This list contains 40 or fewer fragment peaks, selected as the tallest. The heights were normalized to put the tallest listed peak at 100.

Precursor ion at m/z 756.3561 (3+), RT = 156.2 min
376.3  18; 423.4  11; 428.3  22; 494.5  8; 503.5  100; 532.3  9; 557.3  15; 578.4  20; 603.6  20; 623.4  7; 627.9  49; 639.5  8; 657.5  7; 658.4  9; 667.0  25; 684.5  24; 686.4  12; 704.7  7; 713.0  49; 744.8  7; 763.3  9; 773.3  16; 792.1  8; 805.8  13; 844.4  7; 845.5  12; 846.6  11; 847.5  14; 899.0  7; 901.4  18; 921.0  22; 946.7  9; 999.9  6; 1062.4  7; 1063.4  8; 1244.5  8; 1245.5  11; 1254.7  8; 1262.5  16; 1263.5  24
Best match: NEDLWDSMASIC(cam)PTDGVK(tmt)
Confidence: probable, 90%
Modified residues: carbamidomethylation on C12 and a TMT 6/10/11-plex tag on K18
Chemical formula: C93[13C]4H152N23[15N]O34S2
Precursor error: +0.7 ppm
Intensity explained: 40%
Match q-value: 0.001
Source protein: Endoplasmic reticulum aminopeptidase 1 (ERAP1, Q9NZ08)
Precursor neutral mass: 2266.046 Da
Order not fixed by the main ion series: N1-W5, M8-A9, S10-I11, P13-D15, G16-V17
Peak assignments:
* 376.3 = y1
* 532.3 = y3
* 845.5 = y6
* 423.4 = y6²⁺
* 503.5 = y7²⁺
* 603.6 = y9²⁺
* 704.7 = y11²⁺
* 805.8 = y13²⁺
* 658.4 = b5
* 773.3 = b6
* 1062.4 = b9
* 1262.5 = b11
* 1244.5 = b11-H2O
* 1245.5 = b11-NH3
* 946.7 = b17²⁺ or y15-NH3²⁺

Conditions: The sample originates from Homo sapiens. Experimental condition: run type: fraction series; strain: Jurkat; material: cells; health: T-cell acute lymphoblastic leukemia cell line; time: 4 hours; tmt channels: vehicle (DMSO) x3, ALV1 1 µM, ALV2 1 µM; fraction: 5. Digestion protease: trypsin. The instrument was Orbitrap Fusion Lumos, and the fragmentation method was CID. The fragment scans are low resolution (about ±0.5 m/z).